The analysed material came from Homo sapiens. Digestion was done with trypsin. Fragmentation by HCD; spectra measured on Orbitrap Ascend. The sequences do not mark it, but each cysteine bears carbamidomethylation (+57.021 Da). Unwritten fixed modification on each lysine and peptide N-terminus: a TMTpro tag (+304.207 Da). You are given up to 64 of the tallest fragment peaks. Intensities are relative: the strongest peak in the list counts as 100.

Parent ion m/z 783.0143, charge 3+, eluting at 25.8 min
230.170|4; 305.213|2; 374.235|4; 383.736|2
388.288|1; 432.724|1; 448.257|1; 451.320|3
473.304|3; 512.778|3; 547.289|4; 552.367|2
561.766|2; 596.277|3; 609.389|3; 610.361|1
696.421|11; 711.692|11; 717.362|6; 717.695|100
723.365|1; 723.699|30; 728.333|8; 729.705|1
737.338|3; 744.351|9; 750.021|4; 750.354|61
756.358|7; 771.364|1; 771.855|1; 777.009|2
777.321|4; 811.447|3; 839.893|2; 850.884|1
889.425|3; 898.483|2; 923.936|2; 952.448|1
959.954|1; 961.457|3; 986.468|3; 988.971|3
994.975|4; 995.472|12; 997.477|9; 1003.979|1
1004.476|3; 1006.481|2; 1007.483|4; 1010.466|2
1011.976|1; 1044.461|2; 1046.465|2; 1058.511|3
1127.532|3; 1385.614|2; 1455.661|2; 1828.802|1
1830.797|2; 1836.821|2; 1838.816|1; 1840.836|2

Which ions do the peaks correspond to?
451.32 = y1, 552.37 = y2, 609.39 = y3, 696.42 = y4, 811.45 = y5, 898.48 = y6, 1058.51 = y7, 432.72 = b4++, 561.77 = b6++, 1127.53 = y8-H3PO4, 1385.61 = y10-H3PO4, 771.36 = y11-H3PO4++, 839.89 = y12-H3PO4++, 889.43 = y13-H3PO4++, 473.30 = b2-H3PO4, 610.36 = b3-H3PO4, 383.74 = b4-H3PO4++, 448.26 = b5-H3PO4++, 512.78 = b6-H3PO4++, 596.28 = b7-H3PO4++, 777.32 = b10-H3PO4++, 750.35 = parent-H3PO4+++, 777.01 = parent-H2O+++, 305.21 = cleaved tag

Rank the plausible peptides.
S[+79.9663]VHREES[+79.9663]CSDSGTK [99%]

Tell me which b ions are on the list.
b4 and b6.

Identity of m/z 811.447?
The ion y5 accounts for m/z 811.447: the last 5 residues (DSGTK), charge 1+.

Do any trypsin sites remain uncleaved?
Missed cleavages: 1; C-terminal to R4.

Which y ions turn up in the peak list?
y1, y2, y3, y4, y5, y6 and y7.